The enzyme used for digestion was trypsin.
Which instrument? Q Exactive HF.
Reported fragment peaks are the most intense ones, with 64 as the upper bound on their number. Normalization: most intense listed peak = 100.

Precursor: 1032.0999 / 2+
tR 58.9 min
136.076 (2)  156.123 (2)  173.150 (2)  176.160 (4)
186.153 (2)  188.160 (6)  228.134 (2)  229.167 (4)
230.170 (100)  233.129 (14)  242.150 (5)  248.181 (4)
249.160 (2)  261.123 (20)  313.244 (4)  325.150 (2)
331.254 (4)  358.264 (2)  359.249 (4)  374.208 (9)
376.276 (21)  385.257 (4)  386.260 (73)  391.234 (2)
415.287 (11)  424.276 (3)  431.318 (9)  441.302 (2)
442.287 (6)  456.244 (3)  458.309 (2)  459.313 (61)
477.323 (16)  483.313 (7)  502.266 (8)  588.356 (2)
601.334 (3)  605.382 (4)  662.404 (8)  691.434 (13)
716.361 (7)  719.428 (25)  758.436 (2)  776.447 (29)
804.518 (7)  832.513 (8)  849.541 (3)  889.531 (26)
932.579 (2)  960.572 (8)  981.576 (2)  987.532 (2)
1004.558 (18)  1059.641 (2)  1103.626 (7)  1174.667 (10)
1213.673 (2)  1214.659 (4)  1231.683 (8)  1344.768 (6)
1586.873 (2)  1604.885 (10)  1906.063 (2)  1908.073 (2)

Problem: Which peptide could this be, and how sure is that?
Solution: {"TK(tmt)PYIQVDIGGGQTK(tmt)": 0.99}

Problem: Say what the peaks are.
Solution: Y immonium (136.08), internal QV (228.13), intact tag (230.17), internal PY-CO (233.13), internal IQ (242.15), internal PY (261.12), y1-H2O+ (358.26), y1-NH3+ (359.25), internal PYI (374.21), y1+ (376.28), a2+ (431.32), b2-H2O+ (441.30), b2-NH3+ (442.29), internal IQVD (456.24), b2+ (459.31), y2+ (477.32), internal PYIQ (502.27), y3-NH3+ (588.36), internal PYIQV (601.33), y3+ (605.38), y4+ (662.40), a4+ (691.43), internal PYIQVD (716.36), b4+ (719.43), y6-H2O+ (758.44), y6+ (776.45), a5+ (804.52), b5+ (832.51), y7+ (889.53), a6+ (932.58), b6+ (960.57), y14++ (981.58), y8-NH3+ (987.53), y8+ (1004.56), b7+ (1059.64), y9+ (1103.63), b8+ (1174.67), y10-H2O+ (1213.67), y10-NH3+ (1214.66), y10+ (1231.68), b10+ (1344.77), b13+ (1586.87), y13+ (1604.89)